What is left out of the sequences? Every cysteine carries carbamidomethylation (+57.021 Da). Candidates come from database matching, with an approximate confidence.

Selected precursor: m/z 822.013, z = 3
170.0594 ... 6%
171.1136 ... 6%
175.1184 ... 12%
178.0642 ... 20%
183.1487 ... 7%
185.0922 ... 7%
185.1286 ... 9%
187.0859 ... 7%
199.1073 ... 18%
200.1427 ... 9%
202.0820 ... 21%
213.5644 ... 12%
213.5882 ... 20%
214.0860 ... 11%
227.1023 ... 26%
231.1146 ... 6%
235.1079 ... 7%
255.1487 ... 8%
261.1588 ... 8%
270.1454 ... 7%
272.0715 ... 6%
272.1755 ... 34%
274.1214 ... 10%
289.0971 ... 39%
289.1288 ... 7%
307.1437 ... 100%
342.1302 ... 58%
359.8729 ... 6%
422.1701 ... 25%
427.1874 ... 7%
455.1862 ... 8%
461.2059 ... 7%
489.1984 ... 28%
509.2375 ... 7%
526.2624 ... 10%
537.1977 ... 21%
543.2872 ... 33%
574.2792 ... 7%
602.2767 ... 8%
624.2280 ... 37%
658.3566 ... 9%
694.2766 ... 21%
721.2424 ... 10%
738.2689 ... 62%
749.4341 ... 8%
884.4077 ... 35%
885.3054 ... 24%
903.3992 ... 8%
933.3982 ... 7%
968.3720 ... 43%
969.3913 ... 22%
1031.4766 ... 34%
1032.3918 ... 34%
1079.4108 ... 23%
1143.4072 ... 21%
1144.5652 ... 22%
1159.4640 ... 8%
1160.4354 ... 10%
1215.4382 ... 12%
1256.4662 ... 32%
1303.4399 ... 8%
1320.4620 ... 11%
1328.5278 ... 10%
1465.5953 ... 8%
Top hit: VKNSNPEDFLCQFM(+15.99)NSDDCK [99%]
Calculated monoisotopic mass: 2463.0141 Da; Intensity explained: 65%; Bond coverage: 12 of 19; From protein: Platelet-derived growth factor (PDGF) family profile domain-containing protein (DPMN_116218, A0A9D4QTC7); Residues: 31-50; Organism: Dreissena polymorpha; Order taken from the database: V1-N5, P6-D8, Q12-F13
Fragment assignments:
199.1073	internal-PE-CO
202.0820	internal-NS
227.1023	internal-PE
261.1588	internal-FL
274.1214	internal-LC
289.0971	internal-CQ
307.1437	y2+
342.1302	internal-PED
422.1701	y3+
489.1984	internal-PEDF
526.2624	b5-NH3+
537.1977	y4+
543.2872	b5+
602.2767	internal-PEDFL
624.2280	y5+
721.2424	y6-NH3+
738.2689	y6+
884.4077	b8+
885.3054	y7+
968.3720	y8-CH4SO+
1031.4766	b9+
1143.4072	y9-NH3+
1144.5652	b10+
1159.4640	b19++
1160.4354	y9+
1256.4662	y10-CH4SO+
1303.4399	y10-NH3+
1320.4620	y10+

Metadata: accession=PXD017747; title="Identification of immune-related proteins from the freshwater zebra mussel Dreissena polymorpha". The analysed material came from Dreissena polymorpha. Peptides were generated by digestion with trypsin. Data acquired on Q Exactive HF.